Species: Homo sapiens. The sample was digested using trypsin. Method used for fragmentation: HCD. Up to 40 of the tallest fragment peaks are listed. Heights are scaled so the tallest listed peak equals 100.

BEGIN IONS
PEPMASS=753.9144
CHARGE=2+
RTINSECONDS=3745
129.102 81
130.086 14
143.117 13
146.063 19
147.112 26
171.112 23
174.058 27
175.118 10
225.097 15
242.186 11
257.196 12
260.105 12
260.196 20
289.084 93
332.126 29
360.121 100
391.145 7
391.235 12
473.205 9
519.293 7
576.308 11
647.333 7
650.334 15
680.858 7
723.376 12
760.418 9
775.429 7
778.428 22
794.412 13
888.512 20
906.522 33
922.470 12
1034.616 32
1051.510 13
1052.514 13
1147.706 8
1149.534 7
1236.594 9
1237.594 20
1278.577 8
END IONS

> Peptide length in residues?
Its length is 12 residues.

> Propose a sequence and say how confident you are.
[Acetyl]-MDAIKKKMQMLK
Confidence: firm
Other possibilities: none in contention

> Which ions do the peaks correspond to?
360.121 -> b3 | 289.084 -> b2 | 129.102 -> y1-H2O | 906.522 -> y7 | 1034.616 -> y8 | 332.126 -> a3 | 174.058 -> b1 | 147.112 -> y1 | 778.428 -> y6 | 260.196 -> y2 | 146.063 -> a1 | 650.334 -> y5 | 130.086 -> y1-NH3 | 260.105 -> int MQ | 391.235 -> y3 | 257.196 -> int KK | 242.186 -> y2-H2O | 473.205 -> b4 | 1147.706 -> y9 | 391.145 -> int MQM | 519.293 -> y4 | 680.858 -> b11 2+

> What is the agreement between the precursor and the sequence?
From the calculated m/z, 753.9139, an error of +0.7 ppm follows.

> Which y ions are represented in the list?
y1, y2, y3, y4, y5, y6, y7, y8 and y9.